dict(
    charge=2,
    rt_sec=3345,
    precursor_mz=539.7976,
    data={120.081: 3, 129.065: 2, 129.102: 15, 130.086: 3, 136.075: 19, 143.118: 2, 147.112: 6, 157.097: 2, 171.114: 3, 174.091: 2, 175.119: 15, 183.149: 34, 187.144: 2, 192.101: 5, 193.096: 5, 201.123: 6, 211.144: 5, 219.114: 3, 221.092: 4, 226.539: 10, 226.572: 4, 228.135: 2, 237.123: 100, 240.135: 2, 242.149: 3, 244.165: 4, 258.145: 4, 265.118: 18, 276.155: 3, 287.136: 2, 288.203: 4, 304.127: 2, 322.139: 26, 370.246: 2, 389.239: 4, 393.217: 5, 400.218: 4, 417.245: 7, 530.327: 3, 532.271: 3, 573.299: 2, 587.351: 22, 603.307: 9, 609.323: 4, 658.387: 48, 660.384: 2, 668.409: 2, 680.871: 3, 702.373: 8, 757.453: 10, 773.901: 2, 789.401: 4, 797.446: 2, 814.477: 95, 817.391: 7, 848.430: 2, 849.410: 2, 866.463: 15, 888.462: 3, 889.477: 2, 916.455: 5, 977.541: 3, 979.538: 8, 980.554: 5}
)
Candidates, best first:
#1 TYGVAGIIER, probability 99%
Modified residues: none
Chemical formula: C48H79N13O15
Calculated monoisotopic mass: 1077.5819 Da
Error: -1.1 ppm
Share of listed intensity explained: 67%
Cleavages seen: 8 of 9
From protein: NAD(FAD)-dependent dehydrogenase (Ferpe_0559, H9UB01)
Position in protein: 333-342
Peak identities:
internal GV-28: 129.102
Imm-Y: 136.075
internal VA-28: 143.118
internal GV: 157.097
internal VA: 171.114
y1: 175.119
internal YG-28: 193.096
internal YG: 221.092
internal GVA: 228.135
a2: 237.123
internal AGI: 242.149
b2: 265.118
y2-17: 287.136
b3-18: 304.127
b3: 322.139
y3-17: 400.218
y3: 417.245
y4: 530.327
y5: 587.351
y6: 658.387
y7: 757.453
y8-17: 797.446
y8: 814.477
y9: 977.541
Probably mixed in: AGEAGRGFAVVADEIR, 3+, precursor 539.95. Ions: b2 129.065, y2 288.203, y4 532.271, y5 603.307, y6 702.373, b9 817.391

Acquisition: Sample organism: Fervidobacterium pennivorans DSM 9078. Recorded for this sample: strain: DSM 9078; genome: CP003260. The protease here was trypsin. Run on Orbitrap Exploris 480.